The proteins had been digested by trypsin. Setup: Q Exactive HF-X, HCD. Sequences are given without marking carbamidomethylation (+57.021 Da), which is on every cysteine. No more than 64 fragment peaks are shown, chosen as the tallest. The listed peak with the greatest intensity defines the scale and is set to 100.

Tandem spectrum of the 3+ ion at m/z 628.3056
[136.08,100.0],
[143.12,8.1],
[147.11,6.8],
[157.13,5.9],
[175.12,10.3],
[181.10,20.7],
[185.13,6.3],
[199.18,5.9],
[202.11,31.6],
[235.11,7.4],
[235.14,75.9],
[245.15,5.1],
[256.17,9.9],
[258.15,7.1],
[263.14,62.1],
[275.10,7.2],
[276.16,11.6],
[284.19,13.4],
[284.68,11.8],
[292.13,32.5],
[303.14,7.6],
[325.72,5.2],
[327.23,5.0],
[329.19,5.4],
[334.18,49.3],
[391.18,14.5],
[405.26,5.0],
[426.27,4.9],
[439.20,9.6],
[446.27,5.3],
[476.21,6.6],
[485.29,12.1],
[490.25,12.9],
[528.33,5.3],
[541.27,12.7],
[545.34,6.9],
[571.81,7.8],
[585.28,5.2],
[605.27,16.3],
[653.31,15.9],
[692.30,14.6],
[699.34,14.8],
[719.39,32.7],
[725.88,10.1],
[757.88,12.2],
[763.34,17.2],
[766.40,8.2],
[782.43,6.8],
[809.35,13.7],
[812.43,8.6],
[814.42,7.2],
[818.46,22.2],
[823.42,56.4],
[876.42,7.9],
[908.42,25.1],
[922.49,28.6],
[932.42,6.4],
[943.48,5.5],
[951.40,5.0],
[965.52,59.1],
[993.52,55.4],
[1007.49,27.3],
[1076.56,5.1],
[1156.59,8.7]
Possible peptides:
- KGVM(ox)DFDVVIASPDAM(ox)R: 90%
Mass error: -0.8 ppm | Share of listed intensity explained: 17% | Backbone bonds with an ion: 7 of 16 | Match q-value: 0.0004 | Precursor neutral mass: 1881.895 Da
Assigned peaks:
* 175.12 = y1
* 303.14 = y5++
* 329.19 = y3-CH4SO
* 541.27 = y5-CH4SO
* 605.27 = y5
* 692.30 = y6
* 699.34 = y7-CH4SO
* 763.34 = y7
* 809.35 = b7
* 812.43 = y8-CH4SO
* 876.42 = y8
* 908.42 = b8
* 943.48 = b9-CH4SO
* 1007.49 = b9
Likely interfering peptide: VYAVGLYVDEK (2+, m/z 628.33): y1 147.11, b2 263.14, y2 276.16, b3 334.18, y3 391.18, y4 490.25, y5 653.31, y6 766.40, y7 823.42, y8 922.49, y9 993.52, y10 1156.59